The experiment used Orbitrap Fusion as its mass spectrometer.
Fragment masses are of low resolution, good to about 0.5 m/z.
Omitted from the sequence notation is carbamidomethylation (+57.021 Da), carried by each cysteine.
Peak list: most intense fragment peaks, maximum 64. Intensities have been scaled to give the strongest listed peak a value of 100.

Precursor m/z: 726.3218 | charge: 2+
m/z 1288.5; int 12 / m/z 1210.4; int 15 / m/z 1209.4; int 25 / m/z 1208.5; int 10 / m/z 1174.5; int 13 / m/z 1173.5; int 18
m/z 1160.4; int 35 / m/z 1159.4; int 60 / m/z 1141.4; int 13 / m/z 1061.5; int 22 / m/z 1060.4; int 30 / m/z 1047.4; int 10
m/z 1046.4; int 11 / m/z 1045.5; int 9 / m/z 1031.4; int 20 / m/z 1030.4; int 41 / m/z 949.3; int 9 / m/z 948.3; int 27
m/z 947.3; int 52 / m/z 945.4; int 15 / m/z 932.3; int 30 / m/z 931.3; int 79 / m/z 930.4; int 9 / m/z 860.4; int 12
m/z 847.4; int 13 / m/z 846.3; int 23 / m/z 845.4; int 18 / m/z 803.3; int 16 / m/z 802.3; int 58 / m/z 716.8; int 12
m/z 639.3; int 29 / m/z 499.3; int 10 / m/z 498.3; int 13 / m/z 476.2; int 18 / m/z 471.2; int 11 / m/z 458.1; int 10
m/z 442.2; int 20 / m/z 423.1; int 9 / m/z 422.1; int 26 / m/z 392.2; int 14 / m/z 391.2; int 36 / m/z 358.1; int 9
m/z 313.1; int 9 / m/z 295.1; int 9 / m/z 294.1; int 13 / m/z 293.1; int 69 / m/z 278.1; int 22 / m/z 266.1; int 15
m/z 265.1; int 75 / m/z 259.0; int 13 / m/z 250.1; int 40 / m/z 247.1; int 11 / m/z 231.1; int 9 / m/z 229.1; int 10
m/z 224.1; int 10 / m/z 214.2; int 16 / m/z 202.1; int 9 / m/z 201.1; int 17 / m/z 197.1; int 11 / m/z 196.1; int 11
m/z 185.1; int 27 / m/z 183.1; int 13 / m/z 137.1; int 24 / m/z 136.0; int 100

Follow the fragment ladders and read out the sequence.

Precursor record: m/z 726.3218 | charge 2+ | neutral mass 1450.629 Da.

From the C-terminus, the y series, with water plus one proton (19.018) as its origin:
y ion 185.1: +166.1 = a gap, left open
y ion 313.1: +128.0 = K/Q
y ion 476.2: +163.1 = Y
y ion 639.3: +163.1 = Y
y ion 802.3: +163.0 = Y
y ion 931.3: +129.0 = E
y ion 1030.4: +99.1 = V
y ion 1159.4: +129.0 = E
y ion 1288.5: +129.1 = E
MH+ - last y ion: 163.1 = Y

We read the b series from the N-terminus, starting from a proton (1.007):
b2 293.1: +292.1 = perhaps E + Y (order unknown)
b3 422.1: +129.0 = E

Combined: YEEVEYYY(K/Q)<gap 166.1>. These steps give only the mass of each gap.

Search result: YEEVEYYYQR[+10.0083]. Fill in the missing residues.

166.1 Da is R[+10.0083], whose residues add up to 166.109.
Total: 1450.628 Da calculated, 1450.629 Da from the precursor.

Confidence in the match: 99%
Interpreted peaks: 931.3 y6+, 265.1 a2+, 293.1 b2+, 1159.4 y8+, 802.3 y5+, 1030.4 y7+, 1160.4 y8+ isotope, 932.3 y6+ isotope, 639.3 y4+, 185.1 y1+, 422.1 b3+, 1031.4 y7+ isotope, 476.2 y3+, 803.3 y5+ isotope, 1288.5 y9+, 458.1 y3-H2O+, 313.1 y2+, 423.1 b3+ isotope